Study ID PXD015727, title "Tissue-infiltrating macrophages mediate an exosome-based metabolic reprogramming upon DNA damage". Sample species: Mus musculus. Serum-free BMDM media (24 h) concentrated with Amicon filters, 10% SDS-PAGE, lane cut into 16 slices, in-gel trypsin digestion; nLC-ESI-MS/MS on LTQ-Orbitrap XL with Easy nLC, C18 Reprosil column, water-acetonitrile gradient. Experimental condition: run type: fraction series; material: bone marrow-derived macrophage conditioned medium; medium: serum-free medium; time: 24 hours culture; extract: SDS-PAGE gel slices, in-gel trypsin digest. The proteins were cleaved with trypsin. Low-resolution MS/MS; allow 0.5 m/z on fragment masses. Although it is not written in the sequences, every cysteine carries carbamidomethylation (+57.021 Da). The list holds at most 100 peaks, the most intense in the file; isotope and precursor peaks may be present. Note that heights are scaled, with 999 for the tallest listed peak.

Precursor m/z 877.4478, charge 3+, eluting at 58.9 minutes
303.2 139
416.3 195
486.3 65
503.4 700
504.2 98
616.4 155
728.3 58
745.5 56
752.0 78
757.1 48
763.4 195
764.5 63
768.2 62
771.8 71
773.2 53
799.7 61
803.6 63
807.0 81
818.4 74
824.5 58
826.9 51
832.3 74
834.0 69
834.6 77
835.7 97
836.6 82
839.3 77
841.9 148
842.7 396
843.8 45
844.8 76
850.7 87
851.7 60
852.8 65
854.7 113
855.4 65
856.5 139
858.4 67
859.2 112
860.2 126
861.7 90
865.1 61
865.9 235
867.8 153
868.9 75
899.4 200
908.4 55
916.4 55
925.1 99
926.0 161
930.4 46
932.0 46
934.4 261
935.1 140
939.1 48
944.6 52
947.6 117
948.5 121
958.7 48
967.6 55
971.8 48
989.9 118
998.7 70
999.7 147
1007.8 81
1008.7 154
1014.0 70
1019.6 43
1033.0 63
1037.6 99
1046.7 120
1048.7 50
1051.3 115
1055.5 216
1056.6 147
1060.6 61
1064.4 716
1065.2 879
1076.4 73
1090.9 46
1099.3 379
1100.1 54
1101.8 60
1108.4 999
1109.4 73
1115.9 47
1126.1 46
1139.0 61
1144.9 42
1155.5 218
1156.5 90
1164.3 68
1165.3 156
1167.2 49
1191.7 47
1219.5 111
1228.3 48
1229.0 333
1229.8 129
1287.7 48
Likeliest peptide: GRTM[Oxidation]ADSSYASEVQAILAFLSLQR
Reliability: 0.90
Molecular formula: C113H184N32O38S | Calculated mass: 2629.3170 Da | Matched intensity: 41% | Cleavages seen: 10 of 23 | Taxon: Mus musculus | Measured neutral mass: 2629.322 Da | Stretches of unproven order: G1-S7, S8-A15
Peak assignments: 303.2 [y2] | 416.3 [y3] | 503.4 [y4] | 616.4 [y5] | 763.4 [y6] | 834.6 [y7] | 947.6 [y8] | 1060.6 [y9] | 948.5 [y17 2+] | 842.7 [b16 2+] | 899.4 [b17 2+] | 934.4 [b18 2+] | 1064.4 [b20 2+] | 1108.4 [b21 2+] | 1229.0 [b23 2+] | 745.5 [y6-H2O] | 1099.3 [b21-H2O 2+] | 504.2 [y4 isotope] | 764.5 [y6 isotope]